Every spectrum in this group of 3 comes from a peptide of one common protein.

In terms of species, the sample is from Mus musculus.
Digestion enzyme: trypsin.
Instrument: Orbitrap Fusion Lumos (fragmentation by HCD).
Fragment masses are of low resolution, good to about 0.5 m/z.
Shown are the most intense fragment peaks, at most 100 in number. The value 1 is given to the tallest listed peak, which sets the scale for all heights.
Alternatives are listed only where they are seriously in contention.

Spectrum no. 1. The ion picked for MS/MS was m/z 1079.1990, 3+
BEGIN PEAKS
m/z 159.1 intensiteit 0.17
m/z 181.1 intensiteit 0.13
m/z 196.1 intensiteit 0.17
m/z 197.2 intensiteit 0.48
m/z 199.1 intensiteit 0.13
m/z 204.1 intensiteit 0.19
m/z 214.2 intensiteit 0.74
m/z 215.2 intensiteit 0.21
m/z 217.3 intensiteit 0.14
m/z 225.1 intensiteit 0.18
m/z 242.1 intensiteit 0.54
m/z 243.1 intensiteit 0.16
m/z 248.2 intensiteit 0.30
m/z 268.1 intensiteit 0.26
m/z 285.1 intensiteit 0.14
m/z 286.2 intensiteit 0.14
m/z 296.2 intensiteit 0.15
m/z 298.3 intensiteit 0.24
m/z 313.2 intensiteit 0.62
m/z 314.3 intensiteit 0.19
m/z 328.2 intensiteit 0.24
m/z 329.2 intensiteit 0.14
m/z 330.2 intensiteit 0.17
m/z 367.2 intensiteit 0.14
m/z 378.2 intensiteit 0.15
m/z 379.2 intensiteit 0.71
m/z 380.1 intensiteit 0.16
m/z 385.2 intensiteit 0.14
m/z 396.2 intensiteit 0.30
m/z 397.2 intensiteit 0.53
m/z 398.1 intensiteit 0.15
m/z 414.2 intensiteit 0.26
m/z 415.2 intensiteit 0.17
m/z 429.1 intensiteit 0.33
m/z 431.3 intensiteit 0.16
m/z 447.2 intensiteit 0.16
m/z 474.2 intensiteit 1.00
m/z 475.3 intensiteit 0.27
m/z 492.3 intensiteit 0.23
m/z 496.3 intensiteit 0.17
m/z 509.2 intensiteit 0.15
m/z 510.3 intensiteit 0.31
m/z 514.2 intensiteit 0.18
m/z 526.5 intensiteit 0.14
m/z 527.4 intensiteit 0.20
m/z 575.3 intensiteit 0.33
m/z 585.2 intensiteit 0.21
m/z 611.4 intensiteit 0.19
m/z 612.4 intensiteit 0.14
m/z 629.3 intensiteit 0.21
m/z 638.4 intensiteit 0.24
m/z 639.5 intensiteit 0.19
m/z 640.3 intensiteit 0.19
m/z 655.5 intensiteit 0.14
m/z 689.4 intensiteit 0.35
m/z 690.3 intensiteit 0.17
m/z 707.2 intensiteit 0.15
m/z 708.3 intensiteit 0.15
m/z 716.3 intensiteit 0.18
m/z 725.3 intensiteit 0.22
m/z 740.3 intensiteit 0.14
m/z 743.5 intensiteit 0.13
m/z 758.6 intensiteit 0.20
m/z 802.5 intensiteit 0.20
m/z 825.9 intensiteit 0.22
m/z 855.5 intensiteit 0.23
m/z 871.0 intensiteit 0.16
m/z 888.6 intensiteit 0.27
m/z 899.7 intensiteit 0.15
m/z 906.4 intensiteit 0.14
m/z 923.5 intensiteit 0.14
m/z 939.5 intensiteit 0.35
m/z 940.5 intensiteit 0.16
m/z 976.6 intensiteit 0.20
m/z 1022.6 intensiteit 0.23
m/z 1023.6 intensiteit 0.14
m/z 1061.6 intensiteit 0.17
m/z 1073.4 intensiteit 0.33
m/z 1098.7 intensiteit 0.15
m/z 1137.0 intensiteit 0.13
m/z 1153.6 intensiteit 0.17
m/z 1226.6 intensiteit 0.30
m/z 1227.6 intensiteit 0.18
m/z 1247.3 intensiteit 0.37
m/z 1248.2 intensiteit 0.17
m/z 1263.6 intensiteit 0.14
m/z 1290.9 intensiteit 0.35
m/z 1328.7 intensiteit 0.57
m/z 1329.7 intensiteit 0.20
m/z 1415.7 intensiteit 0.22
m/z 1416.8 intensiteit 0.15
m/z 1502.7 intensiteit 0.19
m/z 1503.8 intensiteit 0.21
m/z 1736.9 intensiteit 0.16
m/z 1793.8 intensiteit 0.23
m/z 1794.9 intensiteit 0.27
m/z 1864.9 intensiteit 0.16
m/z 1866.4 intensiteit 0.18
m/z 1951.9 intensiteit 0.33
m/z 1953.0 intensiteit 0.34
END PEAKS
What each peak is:
| m/z | ion |
|---|---|
| 248.2 | y_2 +TK |
| 474.2 | y_4 +PE |
| 689.4 | y_6 +SQ |
| 802.5 | y_7 +L |
| 939.5 | y_8 +H |
| 1328.7 | y_11 +PYE |
| 1415.7 | y_12 +S |
| 1502.7 | y_13 +S |
| 1736.9 | y_15 +SF |
| 1793.8 | y_16 +G |
| 1864.9 | y_17 +A |
| 1951.9 | y_18 +S |
| 976.6 | y_18^2 |
| 1098.7 | y_20^2 +ML |
| 1247.3 | y_23^2 +PTV |
| 1290.9 | y_24^2 +S |
| 242.1 | b_2 +QL |
| 313.2 | b_3 +A |
| 414.2 | b_4 +T |
| 527.4 | b_5 +L |
| 743.5 | b_7 +ES |
| 585.2 | y_5-17 |
| 888.6 | y_16-18^2 |
| 225.1 | b_2-17 |
| 296.2 | b_3-17 |
| 396.2 | b_4-18 |
| 397.2 | b_4-17 |
| 510.3 | b_5-17 |
| 638.4 | b_6-18 |
| 725.3 | b_7-18 |
| 923.5 | b_9-18 |
| 1022.6 | b_10-18 |
| 1153.6 | b_11-18 |
| 214.2 | a_2 |
| 285.1 | a_3 |
| 1073.4 | precursor-18^3 |
| 398.1 | b_4-17 iso1 |
| 475.3 | y_4 iso1 |
| 690.3 | y_6 iso1 |
| 940.5 | y_8 iso1 |
| 1329.7 | y_11 iso1 |
| 1416.8 | y_12 iso1 |
| 1503.8 | y_13 iso1 |
| 1794.9 | y_16 iso1 |
| 1953.0 | y_18 iso1 |
Best candidate: QLATLESPTVMLSAGSFSSPYEHLSQPETK (0.99)

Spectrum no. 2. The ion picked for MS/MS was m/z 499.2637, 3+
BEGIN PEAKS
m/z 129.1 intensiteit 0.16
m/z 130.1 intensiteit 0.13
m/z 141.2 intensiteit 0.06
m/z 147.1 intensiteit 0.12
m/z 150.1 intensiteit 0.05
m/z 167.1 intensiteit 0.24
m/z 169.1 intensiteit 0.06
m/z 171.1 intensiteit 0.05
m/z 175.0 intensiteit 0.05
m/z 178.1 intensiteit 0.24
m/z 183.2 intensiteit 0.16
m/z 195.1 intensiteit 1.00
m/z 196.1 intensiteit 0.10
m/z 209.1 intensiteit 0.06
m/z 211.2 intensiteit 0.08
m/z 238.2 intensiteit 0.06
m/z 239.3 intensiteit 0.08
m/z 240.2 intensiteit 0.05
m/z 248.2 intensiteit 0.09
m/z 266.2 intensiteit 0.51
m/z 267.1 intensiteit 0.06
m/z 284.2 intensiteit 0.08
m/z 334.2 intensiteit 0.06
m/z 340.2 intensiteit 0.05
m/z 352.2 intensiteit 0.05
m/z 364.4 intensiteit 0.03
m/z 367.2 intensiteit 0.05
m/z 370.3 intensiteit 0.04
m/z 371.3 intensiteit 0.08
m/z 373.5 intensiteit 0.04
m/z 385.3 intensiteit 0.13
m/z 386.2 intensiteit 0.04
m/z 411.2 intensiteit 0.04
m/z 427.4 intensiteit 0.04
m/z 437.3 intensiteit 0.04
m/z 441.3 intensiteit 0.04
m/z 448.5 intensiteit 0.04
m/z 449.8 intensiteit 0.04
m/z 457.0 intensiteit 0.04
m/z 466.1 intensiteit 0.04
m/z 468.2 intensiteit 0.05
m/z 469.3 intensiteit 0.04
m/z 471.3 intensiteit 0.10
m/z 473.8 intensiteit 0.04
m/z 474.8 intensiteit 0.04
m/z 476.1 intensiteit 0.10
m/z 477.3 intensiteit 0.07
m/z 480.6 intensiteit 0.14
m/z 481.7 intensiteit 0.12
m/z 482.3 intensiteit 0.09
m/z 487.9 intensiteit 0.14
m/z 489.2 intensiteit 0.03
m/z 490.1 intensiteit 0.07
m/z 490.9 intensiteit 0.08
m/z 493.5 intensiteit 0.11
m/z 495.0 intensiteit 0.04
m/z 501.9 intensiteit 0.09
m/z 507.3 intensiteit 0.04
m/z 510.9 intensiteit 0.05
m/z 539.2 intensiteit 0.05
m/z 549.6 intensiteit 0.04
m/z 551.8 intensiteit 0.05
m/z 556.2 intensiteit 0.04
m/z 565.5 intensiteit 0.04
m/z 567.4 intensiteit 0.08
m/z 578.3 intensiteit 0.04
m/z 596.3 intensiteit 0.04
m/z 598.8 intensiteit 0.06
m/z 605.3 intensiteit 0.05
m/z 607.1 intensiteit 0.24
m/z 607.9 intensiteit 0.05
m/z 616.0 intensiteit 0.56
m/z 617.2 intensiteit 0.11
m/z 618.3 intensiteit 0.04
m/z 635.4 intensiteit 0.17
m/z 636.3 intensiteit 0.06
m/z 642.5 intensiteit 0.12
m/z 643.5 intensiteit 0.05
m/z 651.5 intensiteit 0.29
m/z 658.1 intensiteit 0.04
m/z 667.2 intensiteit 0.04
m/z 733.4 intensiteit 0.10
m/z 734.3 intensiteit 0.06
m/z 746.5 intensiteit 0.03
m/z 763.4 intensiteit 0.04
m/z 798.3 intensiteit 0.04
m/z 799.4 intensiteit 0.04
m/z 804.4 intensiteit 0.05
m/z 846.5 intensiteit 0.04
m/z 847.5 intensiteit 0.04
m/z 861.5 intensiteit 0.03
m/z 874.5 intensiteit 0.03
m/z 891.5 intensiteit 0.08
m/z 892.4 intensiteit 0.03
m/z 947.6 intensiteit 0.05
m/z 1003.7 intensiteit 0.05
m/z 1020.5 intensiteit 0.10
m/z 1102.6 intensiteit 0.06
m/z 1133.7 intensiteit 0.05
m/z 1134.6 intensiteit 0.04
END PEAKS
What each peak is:
| m/z | ion |
|---|---|
| 147.1 | y_1 +K |
| 284.2 | y_2 +H |
| 385.3 | y_3 +T |
| 635.4 | y_5 +HI |
| 763.4 | y_6 +Q |
| 891.5 | y_7 +Q |
| 1020.5 | y_8 +E |
| 510.9 | y_8^2 |
| 1133.7 | y_9 +L |
| 567.4 | y_9^2 |
| 616.0 | y_10^2 +P |
| 651.5 | y_11^2 +A |
| 480.6 | y_12^3 +H |
| 195.1 | b_2 +GH |
| 266.2 | b_3 +A |
| 605.3 | b_6 +PLE |
| 733.4 | b_7 +Q |
| 861.5 | b_8 +Q |
| 129.1 | y_1-18 |
| 501.9 | y_8-18^2 |
| 642.5 | y_11-18^2 |
| 248.2 | b_3-18 |
| 167.1 | a_2 |
| 238.2 | a_3 |
| 607.1 | b_11^2 or y_10-18^2 |
| 493.5 | precursor-18^3 |
| 386.2 | y_3 iso1 |
| 636.3 | y_5 iso1 |
| 734.3 | b_7 iso1 |
| 892.4 | y_7 iso1 |
| 1134.6 | y_9 iso1 |
Best candidate: GHAPLEQQHITHK (0.99)

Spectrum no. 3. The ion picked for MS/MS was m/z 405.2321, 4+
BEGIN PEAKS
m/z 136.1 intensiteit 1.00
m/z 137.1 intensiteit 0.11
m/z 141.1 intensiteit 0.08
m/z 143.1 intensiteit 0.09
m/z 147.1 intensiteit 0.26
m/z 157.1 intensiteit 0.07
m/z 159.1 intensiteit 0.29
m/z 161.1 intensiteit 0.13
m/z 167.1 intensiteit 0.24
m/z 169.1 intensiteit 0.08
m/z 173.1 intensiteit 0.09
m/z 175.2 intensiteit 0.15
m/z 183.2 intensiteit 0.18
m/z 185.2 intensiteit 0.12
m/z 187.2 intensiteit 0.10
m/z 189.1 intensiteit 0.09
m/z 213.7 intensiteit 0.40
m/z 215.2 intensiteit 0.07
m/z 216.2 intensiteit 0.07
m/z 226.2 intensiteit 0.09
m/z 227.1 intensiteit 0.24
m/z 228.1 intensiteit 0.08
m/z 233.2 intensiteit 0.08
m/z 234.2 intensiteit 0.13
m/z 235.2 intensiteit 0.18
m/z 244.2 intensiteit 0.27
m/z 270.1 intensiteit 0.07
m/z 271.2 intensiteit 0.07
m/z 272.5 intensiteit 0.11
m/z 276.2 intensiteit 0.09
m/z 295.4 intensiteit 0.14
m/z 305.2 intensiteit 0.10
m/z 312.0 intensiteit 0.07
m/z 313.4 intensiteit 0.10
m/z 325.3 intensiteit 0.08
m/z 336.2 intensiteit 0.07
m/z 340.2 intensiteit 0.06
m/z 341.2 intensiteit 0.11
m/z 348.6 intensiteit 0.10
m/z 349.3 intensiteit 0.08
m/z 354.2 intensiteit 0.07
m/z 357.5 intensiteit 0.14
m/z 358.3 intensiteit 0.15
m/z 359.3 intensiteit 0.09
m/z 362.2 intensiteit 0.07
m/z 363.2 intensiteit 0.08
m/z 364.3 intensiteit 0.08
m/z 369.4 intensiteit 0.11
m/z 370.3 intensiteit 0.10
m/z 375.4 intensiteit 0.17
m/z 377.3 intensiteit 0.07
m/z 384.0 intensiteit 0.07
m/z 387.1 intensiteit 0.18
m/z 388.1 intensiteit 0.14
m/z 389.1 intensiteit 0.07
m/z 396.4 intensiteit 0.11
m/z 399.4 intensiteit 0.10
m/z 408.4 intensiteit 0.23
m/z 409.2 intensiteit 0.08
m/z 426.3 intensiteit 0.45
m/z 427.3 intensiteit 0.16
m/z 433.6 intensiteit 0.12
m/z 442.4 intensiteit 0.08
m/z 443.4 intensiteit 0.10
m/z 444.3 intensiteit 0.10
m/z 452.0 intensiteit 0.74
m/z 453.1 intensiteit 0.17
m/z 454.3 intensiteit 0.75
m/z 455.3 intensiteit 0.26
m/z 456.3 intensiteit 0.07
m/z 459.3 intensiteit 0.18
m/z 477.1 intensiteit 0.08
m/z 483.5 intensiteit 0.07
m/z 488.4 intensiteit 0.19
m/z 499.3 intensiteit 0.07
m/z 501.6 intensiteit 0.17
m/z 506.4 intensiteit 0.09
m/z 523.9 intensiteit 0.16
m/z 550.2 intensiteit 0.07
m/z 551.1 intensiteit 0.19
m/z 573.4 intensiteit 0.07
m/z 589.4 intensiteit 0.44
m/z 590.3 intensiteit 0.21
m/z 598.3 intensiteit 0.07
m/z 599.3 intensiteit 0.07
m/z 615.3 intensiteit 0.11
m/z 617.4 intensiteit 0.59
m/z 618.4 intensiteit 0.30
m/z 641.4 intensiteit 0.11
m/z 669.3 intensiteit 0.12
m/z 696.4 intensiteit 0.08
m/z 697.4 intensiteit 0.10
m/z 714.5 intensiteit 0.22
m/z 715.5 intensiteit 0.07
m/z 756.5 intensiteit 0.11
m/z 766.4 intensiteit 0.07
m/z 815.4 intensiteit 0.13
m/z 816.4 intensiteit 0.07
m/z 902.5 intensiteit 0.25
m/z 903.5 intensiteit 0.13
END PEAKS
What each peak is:
| m/z | ion |
|---|---|
| 147.1 | y_1 +K |
| 234.2 | y_2 +S |
| 362.2 | y_3 +Q |
| 459.3 | y_4 +P |
| 615.3 | y_5 +R |
| 714.5 | y_6 +V |
| 815.4 | y_7 +T |
| 408.4 | y_7^2 |
| 902.5 | y_8 +S |
| 452.0 | y_8^2 |
| 501.6 | y_9^2 +V |
| 244.2 | b_2 +SR |
| 341.2 | b_3 +P |
| 454.3 | b_4 +I |
| 617.4 | b_5 +Y |
| 598.3 | y_5-17 |
| 696.4 | y_6-18 |
| 697.4 | y_6-17 |
| 226.2 | b_2-18 |
| 227.1 | b_2-17 |
| 599.3 | b_5-18 |
| 589.4 | a_5 |
| 426.3 | a_4 or y_11^3 |
| 136.1 | imm Y |
| 455.3 | b_4 iso1 |
| 618.4 | b_5 iso1 |
| 715.5 | y_6 iso1 |
| 816.4 | y_7 iso1 |
| 903.5 | y_8 iso1 |
Best candidate: SRPIYVSTVRPQSK (0.99)

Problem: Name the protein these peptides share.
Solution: VWFA and cache domain-containing protein 1 (Cachd1, Q6PDJ1).

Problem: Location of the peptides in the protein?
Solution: SRPIYVSTVRPQSK (228-241), QLATLESPTVMLSAGSFSSPYEHLSQPETK (660-689), GHAPLEQQHITHK (872-884).

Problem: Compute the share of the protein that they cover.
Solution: 57 of 1288 residues, which is 4%.